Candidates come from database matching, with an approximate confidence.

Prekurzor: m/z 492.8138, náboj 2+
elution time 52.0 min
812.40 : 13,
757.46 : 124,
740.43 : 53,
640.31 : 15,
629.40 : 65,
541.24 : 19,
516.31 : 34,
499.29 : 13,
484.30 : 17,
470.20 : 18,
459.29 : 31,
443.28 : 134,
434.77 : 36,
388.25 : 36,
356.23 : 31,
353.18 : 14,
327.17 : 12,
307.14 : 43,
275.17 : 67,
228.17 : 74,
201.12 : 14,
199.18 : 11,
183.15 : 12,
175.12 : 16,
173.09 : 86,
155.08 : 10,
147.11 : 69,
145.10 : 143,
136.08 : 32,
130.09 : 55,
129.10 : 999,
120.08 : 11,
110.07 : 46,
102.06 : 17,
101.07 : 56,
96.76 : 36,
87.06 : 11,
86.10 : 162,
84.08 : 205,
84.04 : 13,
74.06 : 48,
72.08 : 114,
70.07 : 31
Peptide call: VKQLQIGAK
Match confidence: 99%
Mods: none
Precursor mass error: +0.3 ppm
Intensity explained: 78%
Bonds covered: 7 of 8
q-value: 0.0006
Protein match: 40S ribosomal protein S4 (TRIADDRAFT_37748, B3RYD1)
Explained peaks:
812.40 : 13 <?>,
757.46 : 124 <y7>,
740.43 : 53 <y7-NH3>,
640.31 : 15 <?>,
629.40 : 65 <y6>,
541.24 : 19 <?>,
516.31 : 34 <y5>,
499.29 : 13 <y5-NH3>,
484.30 : 17 <prec-NH3++>,
470.20 : 18 <?>,
459.29 : 31 <?>,
443.28 : 134 <y8++>,
434.77 : 36 <y8-NH3++>,
388.25 : 36 <y4>,
356.23 : 31 <b3>,
353.18 : 14 <?>,
327.17 : 12 <?>,
307.14 : 43 <?>,
275.17 : 67 <y3>,
228.17 : 74 <b2>,
201.12 : 14 <y2-NH3>,
199.18 : 11 <?>,
183.15 : 12 <?>,
175.12 : 16 <?>,
173.09 : 86 <?>,
155.08 : 10 <?>,
147.11 : 69 <y1>,
145.10 : 143 <?>,
136.08 : 32 <?>,
130.09 : 55 <y1-NH3>,
129.10 : 999 <y1-H2O>,
120.08 : 11 <?>,
110.07 : 46 <?>,
102.06 : 17 <?>,
101.07 : 56 <immonium Q>,
96.76 : 36 <?>,
87.06 : 11 <?>,
86.10 : 162 <immonium L/I>,
84.08 : 205 <immonium K-NH3>,
84.04 : 13 <immonium Q-NH3>,
74.06 : 48 <?>,
72.08 : 114 <immonium V>,
70.07 : 31 <?>
Probable co-eluting peptide: TATAVAYC[Carbamidomethyl]K [z=2] - b2 = 173.09, y2 = 307.14, y3 = 470.20, y4 = 541.24, y5 = 640.31, y7 = 812.40

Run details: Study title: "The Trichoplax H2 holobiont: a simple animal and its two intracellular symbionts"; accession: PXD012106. The sample material stems from Trichoplax sp. H2. Sample details: material: whole animals. Protein digestion was performed with trypsin. Run on Q Exactive, fragmented with HCD.